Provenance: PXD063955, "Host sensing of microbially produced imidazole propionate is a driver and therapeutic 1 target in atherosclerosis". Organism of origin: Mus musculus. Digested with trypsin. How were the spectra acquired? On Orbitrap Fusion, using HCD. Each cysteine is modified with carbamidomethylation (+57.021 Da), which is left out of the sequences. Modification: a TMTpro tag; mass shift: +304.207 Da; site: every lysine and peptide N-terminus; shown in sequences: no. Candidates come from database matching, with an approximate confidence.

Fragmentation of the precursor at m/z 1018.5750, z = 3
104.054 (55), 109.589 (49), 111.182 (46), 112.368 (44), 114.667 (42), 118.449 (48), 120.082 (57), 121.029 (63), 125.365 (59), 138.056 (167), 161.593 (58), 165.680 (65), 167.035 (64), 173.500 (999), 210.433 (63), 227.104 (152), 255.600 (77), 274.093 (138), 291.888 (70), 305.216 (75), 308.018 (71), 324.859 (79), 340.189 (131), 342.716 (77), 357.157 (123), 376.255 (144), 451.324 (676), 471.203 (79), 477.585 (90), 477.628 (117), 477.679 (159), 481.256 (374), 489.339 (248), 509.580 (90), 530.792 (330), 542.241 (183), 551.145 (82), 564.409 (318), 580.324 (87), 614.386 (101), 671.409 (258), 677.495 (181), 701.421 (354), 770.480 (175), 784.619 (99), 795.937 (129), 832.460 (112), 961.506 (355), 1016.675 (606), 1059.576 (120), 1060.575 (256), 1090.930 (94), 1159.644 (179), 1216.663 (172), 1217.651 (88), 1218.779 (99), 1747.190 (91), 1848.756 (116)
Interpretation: ALPDMEVVGLNFSSATTPELLLK (99%)
Monoisotopic mass: 3052.7016 Da
Precursor error: +0.5 ppm
Bond coverage: 13 of 22
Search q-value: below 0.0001
Protein: Cytoplasmic dynein 1 heavy chain 1 (Dync1h1, Q9JHU4)
Protein positions: 2609-2631
Residues the ladder does not order: P3-D4, L10-A15, P18-L20
Peak labels: 451.324 y1, 564.409 y2, 677.495 y3, 1016.675 y6, 1218.779 y8, 376.255 b1, 489.339 b2, 701.421 b4, 832.460 b5, 961.506 b6, 1060.575 b7, 1159.644 b8, 1216.663 b9, 227.104 PE internal, 340.189 PEL internal, 104.054 immonium M, 120.082 immonium F, 305.216 cleaved tag